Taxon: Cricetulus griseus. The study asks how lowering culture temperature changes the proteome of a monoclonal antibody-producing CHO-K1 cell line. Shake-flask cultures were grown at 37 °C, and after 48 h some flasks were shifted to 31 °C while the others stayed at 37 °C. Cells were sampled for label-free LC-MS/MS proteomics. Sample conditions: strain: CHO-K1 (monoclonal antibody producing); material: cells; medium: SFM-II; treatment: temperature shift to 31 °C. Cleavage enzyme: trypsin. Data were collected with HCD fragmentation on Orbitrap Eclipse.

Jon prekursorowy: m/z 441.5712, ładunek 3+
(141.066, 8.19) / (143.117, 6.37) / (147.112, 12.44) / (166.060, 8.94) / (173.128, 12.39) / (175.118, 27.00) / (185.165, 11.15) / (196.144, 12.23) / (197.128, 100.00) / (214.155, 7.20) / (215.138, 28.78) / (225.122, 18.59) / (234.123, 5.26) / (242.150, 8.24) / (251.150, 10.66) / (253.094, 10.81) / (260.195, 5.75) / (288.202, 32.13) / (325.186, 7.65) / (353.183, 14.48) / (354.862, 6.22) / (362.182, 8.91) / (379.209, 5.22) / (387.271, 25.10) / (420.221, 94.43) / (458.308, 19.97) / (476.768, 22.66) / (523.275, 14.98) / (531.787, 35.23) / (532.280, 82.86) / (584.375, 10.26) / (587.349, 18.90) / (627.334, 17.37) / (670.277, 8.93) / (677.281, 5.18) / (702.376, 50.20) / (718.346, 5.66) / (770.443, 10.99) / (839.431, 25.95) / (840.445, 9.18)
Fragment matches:
- y1 +R, 175.118
- y2 +L, 288.202
- y3 +V, 387.271
- y4 +A, 458.308
- y5 +E, 587.349
- y6 +D, 702.376
- y7 +H, 839.431
- y7^2, 420.221
- y8^2 +I, 476.768
- y9-H2O^2, 531.787
- y9-NH3^2, 532.280
- b2-H2O, 225.122
- b3-H2O, 353.183
- b6-H2O, 718.346
- a2, 215.138
- internal LQ-CO, 214.155
- internal LQ, 242.150
- internal IH, 251.150
- internal HD, 253.094
- internal QIH, 379.209
Plausible peptides:
  ELQIHDEAVLR, very strong, 99%
Molecular formula: C57H95N17O19 | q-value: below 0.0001 | Neutral mass: 1321.692 Da | Residues whose order the peaks leave open: E1-Q3